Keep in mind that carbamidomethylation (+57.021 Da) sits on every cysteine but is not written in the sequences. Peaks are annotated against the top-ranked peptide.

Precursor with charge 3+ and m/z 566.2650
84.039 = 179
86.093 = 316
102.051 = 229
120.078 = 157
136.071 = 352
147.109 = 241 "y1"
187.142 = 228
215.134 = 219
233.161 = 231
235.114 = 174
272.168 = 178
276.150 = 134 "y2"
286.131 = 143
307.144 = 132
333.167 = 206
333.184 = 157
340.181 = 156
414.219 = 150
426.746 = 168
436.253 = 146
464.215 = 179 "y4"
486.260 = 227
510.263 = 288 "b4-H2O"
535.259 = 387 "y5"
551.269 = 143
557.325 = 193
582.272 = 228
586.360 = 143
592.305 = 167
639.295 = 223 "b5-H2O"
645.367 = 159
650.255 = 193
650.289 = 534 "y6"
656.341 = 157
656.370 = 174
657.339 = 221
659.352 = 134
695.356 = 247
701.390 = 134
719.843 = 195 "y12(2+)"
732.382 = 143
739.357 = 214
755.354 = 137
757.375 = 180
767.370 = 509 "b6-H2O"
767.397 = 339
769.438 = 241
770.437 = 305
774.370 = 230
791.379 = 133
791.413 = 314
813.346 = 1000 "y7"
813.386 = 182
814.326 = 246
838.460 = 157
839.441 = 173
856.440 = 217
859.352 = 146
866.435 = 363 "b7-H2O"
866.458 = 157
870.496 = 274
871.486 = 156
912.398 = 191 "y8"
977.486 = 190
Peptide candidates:
1. EELREQVYDAMGEK 99%
Modifications: none; Molecular formula: C71H113N19O27S; Calculated monoisotopic mass: 1695.7774 Da; Matched intensity: 29%; Protein: Nuclear autoantigenic sperm protein (NASP, P49321); Species: Homo sapiens; Measured neutral mass: 1695.773 Da; Order not shown by the fragments: L3-Q6, M11-G12

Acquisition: Source organism: Homo sapiens. Recorded for this sample: strain: 201B7 induced pluripotent stem cell line (passage 32); material: cell lysate tryptic digest. The digestion used trypsin. MS/MS acquired on TripleTOF 5600.